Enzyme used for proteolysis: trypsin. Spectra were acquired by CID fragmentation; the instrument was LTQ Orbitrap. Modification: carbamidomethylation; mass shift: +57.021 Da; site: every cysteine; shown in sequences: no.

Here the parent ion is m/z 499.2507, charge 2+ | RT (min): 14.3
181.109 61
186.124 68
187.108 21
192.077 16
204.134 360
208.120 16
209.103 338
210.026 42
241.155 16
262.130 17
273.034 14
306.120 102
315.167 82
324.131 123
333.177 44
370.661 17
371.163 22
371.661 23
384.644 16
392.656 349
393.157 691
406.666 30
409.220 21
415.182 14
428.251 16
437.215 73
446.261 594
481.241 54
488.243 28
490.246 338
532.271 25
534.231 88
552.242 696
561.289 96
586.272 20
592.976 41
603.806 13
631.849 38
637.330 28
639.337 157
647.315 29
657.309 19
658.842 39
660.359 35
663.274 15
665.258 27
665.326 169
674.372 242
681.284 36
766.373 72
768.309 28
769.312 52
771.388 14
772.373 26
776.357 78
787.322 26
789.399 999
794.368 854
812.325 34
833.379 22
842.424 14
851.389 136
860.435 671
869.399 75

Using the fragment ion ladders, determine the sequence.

The precursor is at m/z 499.2507, its charge is 2+, and its neutral mass is 996.487 Da.

Stepping through the y ions from the C-terminus, beginning from water plus a proton (19.018):
y2 204.134: +185.116 = maybe G + K; order not shown
y3 333.177: +129.043 = E
y4 446.261: +113.084 = L/I
y5 561.289: +115.028 = D
y6 674.372: +113.083 = L/I
y7 789.399: +115.027 = D
y8 860.435: +71.036 = A
Intact peptide (MH+) less the final y ion: 137.06 = H

b ladder, read from the N-terminal end, beginning with a proton (1.007):
b2 209.103: +208.096 = maybe A + H; order not shown
b3 324.131: +115.028 = D
b4 437.215: +113.084 = L/I
b5 552.242: +115.027 = D
b6 665.326: +113.084 = L/I
b7 794.368: +129.042 = E
b8 851.389: +57.021 = G
Remainder from the last b ion to MH+ minus water: 128.09 = K

Sequence matched: HADIDLEGK (theoretical mass 996.488 Da). The mass differences alone cannot distinguish L from I.

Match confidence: 99%
Peak assignments:
181.109,a2
186.124,y2-18
187.108,y2-17
204.134,y2
209.103,b2
306.120,b3-18
315.167,y3-18
324.131,b3
333.177,y3
409.220,a4
415.182,int ADID
428.251,y4-18
437.215,b4
446.261,y4
490.246,precursor-18^2+
534.231,b5-18
552.242,b5
561.289,y5
637.330,a6
647.315,b6-18
665.326,b6
674.372,y6
766.373,a7
771.388,y7-18
772.373,y7-17
776.357,b7-18
789.399,y7
794.368,b7
833.379,b8-18
842.424,y8-18
851.389,b8
860.435,y8